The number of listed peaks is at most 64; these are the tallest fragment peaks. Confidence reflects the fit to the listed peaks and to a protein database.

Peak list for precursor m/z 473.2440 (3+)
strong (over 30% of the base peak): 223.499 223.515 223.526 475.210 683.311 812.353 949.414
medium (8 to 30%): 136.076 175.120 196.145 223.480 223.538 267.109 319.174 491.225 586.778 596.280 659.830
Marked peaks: 683.31 [y7], 812.35 [y8], 949.41 [y9], 475.21 [y9²⁺], 596.28 [y6], 175.12 [y1], 586.78 [y11-H2O²⁺], 136.08 [immonium Y], 659.83 [y12²⁺], 319.17 [y3], 267.11 [int HE]
ID: VKQIHESGGYGSR (0.99)
Modified residues: none
Bond coverage: 7 of 12
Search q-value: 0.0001
Protein match: phenylalanine--tRNA ligase (KK1_012360, A0A151TGA0)
Protein's organism: Cajanus cajan
Neutral mass: 1416.710 Da
Residues whose order the peaks leave open: K2-I4, G8-Y10, G11-S12

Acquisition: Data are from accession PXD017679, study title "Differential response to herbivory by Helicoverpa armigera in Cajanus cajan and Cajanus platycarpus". Sample source (organism): Cajanus cajan. Sample details: material: leaf. The proteins had been digested by trypsin. These spectra were measured on Q Exactive HF.